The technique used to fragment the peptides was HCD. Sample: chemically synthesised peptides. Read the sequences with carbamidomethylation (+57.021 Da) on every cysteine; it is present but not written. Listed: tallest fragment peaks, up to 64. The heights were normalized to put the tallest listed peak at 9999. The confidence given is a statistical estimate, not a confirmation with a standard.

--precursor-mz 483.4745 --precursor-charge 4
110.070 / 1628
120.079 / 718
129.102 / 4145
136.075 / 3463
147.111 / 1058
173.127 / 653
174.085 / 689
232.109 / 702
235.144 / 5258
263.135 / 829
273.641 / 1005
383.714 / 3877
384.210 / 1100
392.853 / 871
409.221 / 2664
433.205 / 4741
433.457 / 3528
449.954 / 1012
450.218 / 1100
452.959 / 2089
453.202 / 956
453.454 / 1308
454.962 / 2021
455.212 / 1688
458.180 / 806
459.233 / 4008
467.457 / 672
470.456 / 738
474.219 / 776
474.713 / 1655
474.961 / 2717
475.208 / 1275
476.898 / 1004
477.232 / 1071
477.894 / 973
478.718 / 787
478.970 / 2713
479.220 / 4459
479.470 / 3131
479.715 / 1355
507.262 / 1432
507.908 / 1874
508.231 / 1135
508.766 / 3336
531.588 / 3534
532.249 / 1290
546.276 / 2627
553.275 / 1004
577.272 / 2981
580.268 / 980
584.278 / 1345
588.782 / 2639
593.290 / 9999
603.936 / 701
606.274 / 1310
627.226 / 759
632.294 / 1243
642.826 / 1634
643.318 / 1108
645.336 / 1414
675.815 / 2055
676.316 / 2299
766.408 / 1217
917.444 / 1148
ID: NSHAGCKCVGSQVHYAR [0.99]
Mods: only the fixed ones
Measured neutral mass: 1929.869 Da
Identified fragments: 110.070 immonium H, 136.075 immonium Y, 174.085 a(2), 273.641 y(4)(2+), 392.853 y(10)(3+), 409.221 y(3), 433.205 y(15)(4+), 433.457 y(15)(4+) M+1, 454.962 y(16)(4+), 455.212 y(16)(4+) M+1, 458.180 b(8)(2+), 459.233 y(8)(2+), 478.970 precursor-H2O(4+), 479.220 precursor-NH3(4+), 479.470 precursor-NH3(4+) M+1, 507.908 y(13)(3+), 508.231 b(14)(3+), 508.766 y(9)(2+), 531.588 y(14)(3+), 546.276 y(4), 577.272 y(15)(3+), 580.268 y(10)-NH3(2+), 588.782 y(10)(2+), 606.274 y(16)(3+), 627.226 b(6), 645.336 y(5), 917.444 y(8)